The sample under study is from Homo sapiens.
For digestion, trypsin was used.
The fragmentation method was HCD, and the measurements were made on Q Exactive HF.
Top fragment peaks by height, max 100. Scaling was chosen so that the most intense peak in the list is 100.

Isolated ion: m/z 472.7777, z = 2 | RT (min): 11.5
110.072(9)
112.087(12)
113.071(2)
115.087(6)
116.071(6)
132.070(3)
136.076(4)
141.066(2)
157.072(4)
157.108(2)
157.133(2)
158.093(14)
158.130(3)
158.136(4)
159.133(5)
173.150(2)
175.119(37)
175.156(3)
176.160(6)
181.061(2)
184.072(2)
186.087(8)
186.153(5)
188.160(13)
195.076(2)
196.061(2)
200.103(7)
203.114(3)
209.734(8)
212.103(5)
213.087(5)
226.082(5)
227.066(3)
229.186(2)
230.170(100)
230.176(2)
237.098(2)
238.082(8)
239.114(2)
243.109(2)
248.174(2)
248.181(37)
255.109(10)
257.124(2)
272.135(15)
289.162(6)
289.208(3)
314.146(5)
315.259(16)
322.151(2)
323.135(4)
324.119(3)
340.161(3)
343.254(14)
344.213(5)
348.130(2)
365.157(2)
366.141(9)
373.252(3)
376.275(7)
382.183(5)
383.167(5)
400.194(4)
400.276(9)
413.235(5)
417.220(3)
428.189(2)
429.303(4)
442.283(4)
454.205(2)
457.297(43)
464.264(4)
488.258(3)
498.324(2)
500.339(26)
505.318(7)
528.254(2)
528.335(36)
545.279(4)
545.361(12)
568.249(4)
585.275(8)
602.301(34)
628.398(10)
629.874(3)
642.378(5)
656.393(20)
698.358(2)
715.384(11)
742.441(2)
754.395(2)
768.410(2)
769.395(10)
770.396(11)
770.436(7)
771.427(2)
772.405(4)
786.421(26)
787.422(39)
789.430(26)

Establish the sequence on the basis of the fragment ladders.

The neutral mass is 943.541 Da for the 2+ precursor at m/z 472.7777.

The y series is read from the C-terminus and starts from water plus a proton (19.018):
y1 175.119: +156.101 = R
y2 289.162: +114.043 = N
y3 417.220: +128.058 = Q
y4 488.258: +71.038 = A
y5 545.279: +57.021 = G
y6 602.301: +57.022 = G
Last y -> MH+ (whole peptide): 342.25 = L/I with the terminal +229.16

b series, N-terminal end first, starting from the mass of a proton (1.007):
b1 343.254: +342.247 = L/I with the terminal +229.16
b2 400.276: +57.022 = G
b3 457.297: +57.021 = G
b4 528.335: +71.038 = A
b5 656.393: +128.058 = Q
b6 770.436: +114.043 = N
How far from the last b ion to MH+ minus water? 156.10 = R

Matched peptide: [TMT6plex]-IGGAQNR. Calculated mass: 943.540 Da. The mass differences alone cannot distinguish L from I.

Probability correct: 99%
Fragment matches: {"R-NH3 immonium": 112.087, "y1-H2O": 157.108, "y1-NH3": 158.093, "y1": 175.119, "internal GGA": 186.087, "cleaved tag": 230.170, "internal GAQ": 257.124, "y2-NH3": 272.135, "y2": 289.162, "internal AQN": 314.146, "a1": 315.259, "b1": 343.254, "y3-NH3": 400.194, "b2": 400.276, "y3": 417.220, "a3": 429.303, "b3": 457.297, "parent-NH3 2+": 464.264, "y4": 488.258, "a4": 500.339, "y5-NH3": 528.254, "b4": 528.335, "y5": 545.279, "y6-NH3": 585.275, "y6": 602.301, "a5": 628.398, "b5": 656.393, "a6": 742.441, "b6": 770.436}